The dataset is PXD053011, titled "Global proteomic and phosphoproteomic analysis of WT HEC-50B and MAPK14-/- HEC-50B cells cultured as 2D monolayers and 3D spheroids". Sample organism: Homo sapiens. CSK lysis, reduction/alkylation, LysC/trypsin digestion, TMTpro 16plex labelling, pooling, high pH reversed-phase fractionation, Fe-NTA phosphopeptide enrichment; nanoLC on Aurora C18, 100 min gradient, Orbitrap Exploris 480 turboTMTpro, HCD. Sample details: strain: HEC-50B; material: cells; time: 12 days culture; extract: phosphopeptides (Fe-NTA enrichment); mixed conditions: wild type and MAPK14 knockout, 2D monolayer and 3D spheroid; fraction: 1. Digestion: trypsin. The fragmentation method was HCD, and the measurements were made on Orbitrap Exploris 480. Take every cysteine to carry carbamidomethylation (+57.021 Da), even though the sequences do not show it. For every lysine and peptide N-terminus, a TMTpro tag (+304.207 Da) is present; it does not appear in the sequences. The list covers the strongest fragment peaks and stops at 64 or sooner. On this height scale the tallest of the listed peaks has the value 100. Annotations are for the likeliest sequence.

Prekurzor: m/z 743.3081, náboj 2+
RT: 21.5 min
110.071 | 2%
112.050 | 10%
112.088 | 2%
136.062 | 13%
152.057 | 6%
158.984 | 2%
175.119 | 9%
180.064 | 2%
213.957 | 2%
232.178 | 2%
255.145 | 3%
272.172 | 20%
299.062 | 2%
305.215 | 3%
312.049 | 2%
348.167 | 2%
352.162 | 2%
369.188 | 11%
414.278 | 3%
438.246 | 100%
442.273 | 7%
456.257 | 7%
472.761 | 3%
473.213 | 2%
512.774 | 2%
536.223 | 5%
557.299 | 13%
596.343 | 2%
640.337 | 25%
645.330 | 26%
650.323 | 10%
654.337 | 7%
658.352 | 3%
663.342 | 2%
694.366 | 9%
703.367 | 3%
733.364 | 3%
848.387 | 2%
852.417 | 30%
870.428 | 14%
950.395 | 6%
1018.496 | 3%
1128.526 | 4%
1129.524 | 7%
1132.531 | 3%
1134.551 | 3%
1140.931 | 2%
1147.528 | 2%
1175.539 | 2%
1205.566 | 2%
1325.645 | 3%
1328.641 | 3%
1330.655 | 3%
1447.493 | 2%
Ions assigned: 175.119 is y1; 272.172 is y2; 536.223 is y4; 442.273 is b1; 557.299 is b2; 950.395 is b5; 255.145 is y2-NH3; 438.246 is y4-H3PO4; 650.323 is y6-H3PO4; 640.337 is b3-H3PO4; 852.417 is b5-H3PO4; 414.278 is a1; 110.071 is imm. H; 112.088 is imm. R-NH3; 305.215 is cleaved tag
Candidate: HDT(ph)PDPS(ph)PR [99%]
Monoisotopic mass: 1484.6023 Da; Precursor error: -0.4 ppm; Matched intensity: 57%; Bonds covered: 5 of 8; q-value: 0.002; Protein match: BUD13 homolog (BUD13, Q9BRD0); Position in protein: 145-153; Species: Homo sapiens